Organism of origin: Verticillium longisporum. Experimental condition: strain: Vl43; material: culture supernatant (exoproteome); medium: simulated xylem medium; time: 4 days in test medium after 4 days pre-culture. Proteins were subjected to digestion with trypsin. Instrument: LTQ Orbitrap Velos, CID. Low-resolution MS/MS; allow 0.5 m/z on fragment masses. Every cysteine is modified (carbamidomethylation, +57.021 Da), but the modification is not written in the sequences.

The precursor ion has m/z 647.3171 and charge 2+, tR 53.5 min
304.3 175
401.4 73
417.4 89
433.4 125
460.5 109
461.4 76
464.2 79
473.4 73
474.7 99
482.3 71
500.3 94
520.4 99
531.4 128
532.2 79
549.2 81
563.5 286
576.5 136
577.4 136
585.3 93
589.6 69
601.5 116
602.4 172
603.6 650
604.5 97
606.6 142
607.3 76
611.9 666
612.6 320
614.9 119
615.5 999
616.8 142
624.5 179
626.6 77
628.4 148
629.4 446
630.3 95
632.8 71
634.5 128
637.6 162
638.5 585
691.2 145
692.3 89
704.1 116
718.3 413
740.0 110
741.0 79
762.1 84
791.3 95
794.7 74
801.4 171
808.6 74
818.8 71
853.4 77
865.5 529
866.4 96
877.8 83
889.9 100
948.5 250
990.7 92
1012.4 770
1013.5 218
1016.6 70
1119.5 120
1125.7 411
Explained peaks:
- 304.3: y2
- 417.4: y3
- 603.6: y4
- 718.3: y5
- 865.5: y6
- 433.4: y6++
- 1012.4: y7
- 1125.7: y8
- 563.5: y8++
- 611.9: y9++
- 576.5: b5
- 990.7: b8
- 1119.5: b9
- 401.4: a4
- 638.5: p-H2O++
- 604.5: y4 isotope
- 866.4: y6 isotope
- 1013.5: y7 isotope
Best candidate: APLFM[+15.9949]DWLER - confident, 99%
Backbone bonds with an ion: 9 of 9 | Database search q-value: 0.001 | Precursor neutral mass: 1292.620 Da | Order not fixed by the main ion series: none